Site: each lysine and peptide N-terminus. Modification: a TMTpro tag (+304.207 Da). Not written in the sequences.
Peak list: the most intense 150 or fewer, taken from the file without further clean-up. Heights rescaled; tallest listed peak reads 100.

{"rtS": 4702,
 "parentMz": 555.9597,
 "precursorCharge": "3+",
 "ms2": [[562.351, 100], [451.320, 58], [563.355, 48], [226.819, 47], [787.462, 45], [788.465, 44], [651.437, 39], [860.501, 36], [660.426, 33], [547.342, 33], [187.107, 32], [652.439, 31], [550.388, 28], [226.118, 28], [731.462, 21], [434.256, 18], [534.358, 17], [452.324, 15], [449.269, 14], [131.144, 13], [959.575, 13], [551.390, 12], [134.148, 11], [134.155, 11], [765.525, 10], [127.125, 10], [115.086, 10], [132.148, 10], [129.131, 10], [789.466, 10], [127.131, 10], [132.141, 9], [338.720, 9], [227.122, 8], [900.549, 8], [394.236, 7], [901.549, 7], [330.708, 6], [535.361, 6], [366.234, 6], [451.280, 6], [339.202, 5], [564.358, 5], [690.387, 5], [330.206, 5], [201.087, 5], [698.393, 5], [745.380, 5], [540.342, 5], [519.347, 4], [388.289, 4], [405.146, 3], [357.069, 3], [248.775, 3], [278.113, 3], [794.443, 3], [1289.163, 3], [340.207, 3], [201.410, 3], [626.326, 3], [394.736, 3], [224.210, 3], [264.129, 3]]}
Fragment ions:
m/z 860.501: b5
m/z 660.426: b3
m/z 547.342: b2
m/z 187.107: y2
m/z 731.462: b4
m/z 434.256: b1
m/z 131.144: tag reporter
m/z 959.575: b6
m/z 134.148: tag reporter
m/z 134.155: tag reporter
m/z 127.125: tag reporter
m/z 132.148: tag reporter
m/z 129.131: tag reporter
m/z 127.131: tag reporter
m/z 132.141: tag reporter
m/z 519.347: a2
Leading candidate: EILAEVYNGDAPA
Confidence: 99%
Modifications: only the fixed ones | Elemental formula: C68[13C]7H117N15[15N]2O25 | Calculated mass: 1664.8582 Da | Intensity explained: 28% | Cleavages seen: 7 of 12 | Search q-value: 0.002
Further peaks fit a co-eluting peptide: SGLPQLITVK/3 at m/z 555.36, with b2 449.269, y1 451.320, y2 550.388, b3 562.351, y3 651.437, b5 787.462, b6 900.549

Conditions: Proteins were subjected to digestion with trypsin. Spectra from Orbitrap Fusion Lumos.